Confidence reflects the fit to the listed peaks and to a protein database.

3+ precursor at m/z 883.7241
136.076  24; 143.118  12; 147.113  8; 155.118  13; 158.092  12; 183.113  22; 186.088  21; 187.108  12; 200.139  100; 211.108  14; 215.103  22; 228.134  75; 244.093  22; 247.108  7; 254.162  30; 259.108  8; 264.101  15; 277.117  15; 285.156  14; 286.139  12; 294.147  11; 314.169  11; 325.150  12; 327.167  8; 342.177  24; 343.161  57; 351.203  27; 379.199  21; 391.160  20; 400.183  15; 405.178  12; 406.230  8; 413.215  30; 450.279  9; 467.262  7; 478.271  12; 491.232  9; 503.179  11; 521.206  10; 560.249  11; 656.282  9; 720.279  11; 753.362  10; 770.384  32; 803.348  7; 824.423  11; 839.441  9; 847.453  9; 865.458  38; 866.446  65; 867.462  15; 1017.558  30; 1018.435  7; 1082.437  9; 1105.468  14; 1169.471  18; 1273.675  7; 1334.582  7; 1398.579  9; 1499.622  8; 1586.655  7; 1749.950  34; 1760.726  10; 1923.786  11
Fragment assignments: 136.076 immonium Y | 147.113 y1 | 200.139 a2 | 211.108 b2-NH3 | 228.134 b2 | 285.156 internal NAV | 286.139 internal AVD | 294.147 y2 | 314.169 internal VDV | 325.150 b3-NH3 | 342.177 b3 | 400.183 internal NAVD | 405.178 y3-H2O | 413.215 b4 | 560.249 y4 | 656.282 y5-CH4SO | 720.279 y5 | 803.348 y6-CH4SO | 1018.435 y8-CH4SO | 1082.437 y8 | 1105.468 b20-NH3(2+) | 1169.471 y9 | 1334.582 y11-CH4SO | 1398.579 y11 | 1499.622 y12 | 1586.655 y13 | 1760.726 y15 | 1923.786 y16
Shortlist:
- NLNAVDVYSSSTTQSSQFC(cam)HEM(ox)K - 99%
PTMs: carbamidomethylation on C19 and oxidation on M22
Molecular formula: C109H169N31O42S2
Calculated monoisotopic mass: 2648.1483 Da
Intensity explained: 43%
Cleavages seen: 14 of 22
Organism: Spodoptera frugiperda

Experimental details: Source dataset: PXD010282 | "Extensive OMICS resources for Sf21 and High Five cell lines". The study covers Spodoptera frugiperda and Trichoplusia ni. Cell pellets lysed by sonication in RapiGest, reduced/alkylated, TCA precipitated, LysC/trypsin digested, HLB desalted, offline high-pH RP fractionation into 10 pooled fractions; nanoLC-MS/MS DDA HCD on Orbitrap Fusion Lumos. Experimental condition: strain: Sf21; material: cells; extract: tryptic peptides, high pH reversed-phase prefractionated; method: MaxQuant Andromeda peak list, HCD FTMS. Enzyme used for proteolysis: trypsin. Multiply charged fragments may be listed at their singly charged m/z, since the data were charge-deconvoluted.